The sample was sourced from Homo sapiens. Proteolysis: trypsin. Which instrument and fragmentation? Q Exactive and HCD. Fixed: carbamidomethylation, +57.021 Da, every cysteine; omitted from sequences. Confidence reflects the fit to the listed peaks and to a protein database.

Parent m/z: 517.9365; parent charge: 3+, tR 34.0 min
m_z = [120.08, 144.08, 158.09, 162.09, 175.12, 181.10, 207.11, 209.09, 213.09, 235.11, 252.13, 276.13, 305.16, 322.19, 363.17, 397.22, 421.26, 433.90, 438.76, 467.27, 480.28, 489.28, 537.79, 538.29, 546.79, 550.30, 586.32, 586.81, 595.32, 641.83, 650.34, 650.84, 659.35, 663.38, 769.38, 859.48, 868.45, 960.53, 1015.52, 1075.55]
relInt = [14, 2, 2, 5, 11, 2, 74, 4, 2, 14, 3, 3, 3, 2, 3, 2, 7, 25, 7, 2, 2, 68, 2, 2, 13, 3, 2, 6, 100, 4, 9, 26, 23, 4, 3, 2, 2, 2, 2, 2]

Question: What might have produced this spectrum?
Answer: SFQPDTGRIEVFR, 0.99

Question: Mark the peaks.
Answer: imm F (120.08), y1-NH3 (158.09), y1 (175.12), a2 (207.11), PD internal (213.09), b2 (235.11), FQ internal (276.13), y2-NH3 (305.16), y2 (322.19), b3 (363.17), y10^3 (397.22), y3 (421.26), y7^2 (438.76), y8-H2O^2 (480.28), y8^2 (489.28), y9-H2O^2 (537.79), y9-NH3^2 (538.29), y9^2 (546.79), y4 (550.30), y10-H2O^2 (586.32), y10-NH3^2 (586.81), y10^2 (595.32), y11-H2O^2 (650.34), y11-NH3^2 (650.84), y11^2 (659.35), y5 (663.38), y7-NH3 (859.48), y8-NH3 (960.53), y9-NH3 (1075.55)